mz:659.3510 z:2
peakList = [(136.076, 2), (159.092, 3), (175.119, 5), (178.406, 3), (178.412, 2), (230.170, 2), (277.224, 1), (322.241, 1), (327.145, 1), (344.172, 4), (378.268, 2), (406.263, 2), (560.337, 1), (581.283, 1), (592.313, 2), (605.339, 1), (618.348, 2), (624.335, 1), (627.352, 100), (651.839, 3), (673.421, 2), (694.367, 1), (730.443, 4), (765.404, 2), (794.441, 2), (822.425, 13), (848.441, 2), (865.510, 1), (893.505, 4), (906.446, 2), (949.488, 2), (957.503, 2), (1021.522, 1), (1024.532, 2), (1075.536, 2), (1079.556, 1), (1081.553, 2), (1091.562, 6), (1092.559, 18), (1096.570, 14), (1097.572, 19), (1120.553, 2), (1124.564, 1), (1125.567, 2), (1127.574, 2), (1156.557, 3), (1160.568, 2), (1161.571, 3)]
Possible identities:
- (tmtpro)-TM(ox)ALGYWR - 0.90
Monoisotopic mass: 1316.6872 Da; Intensity explained: 56%; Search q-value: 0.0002; Peptide ends: one end was not made by the enzyme
Matched peaks: Imm-Y at 136.08 | Imm-W at 159.09 | y1 at 175.12 | y2-NH3 at 344.17 | a1 at 378.27 | b1 at 406.26 | b3-CH4SO at 560.34 | y4 at 581.28 | b3 at 624.34 | p-CH4SO^2+ at 627.35 | b4-CH4SO at 673.42 | y5 at 694.37 | b5-CH4SO at 730.44 | y6 at 765.40 | b5 at 794.44 | y7-CH4SO at 848.44 | b6-CH4SO at 893.51 | b6 at 957.50 | b7-H2O at 1125.57

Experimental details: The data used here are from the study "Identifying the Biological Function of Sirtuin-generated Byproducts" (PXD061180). Sample: Homo sapiens. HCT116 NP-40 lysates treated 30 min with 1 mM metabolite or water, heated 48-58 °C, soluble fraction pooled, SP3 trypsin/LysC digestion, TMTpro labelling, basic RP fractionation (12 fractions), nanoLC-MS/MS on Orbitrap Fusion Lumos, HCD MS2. Sample details: strain: HCT116; material: cell lysate; extract: soluble fraction after 48-58 °C heat gradient; multiplexed treatments: water control, O-acetyl-ADP-ribose, ADP-ribose, nicotinamide, NAD, AMP (1 mM each). The peptides result from digestion with trypsin. The mass spectrometer used was Orbitrap Fusion Lumos, with HCD as the fragmentation method.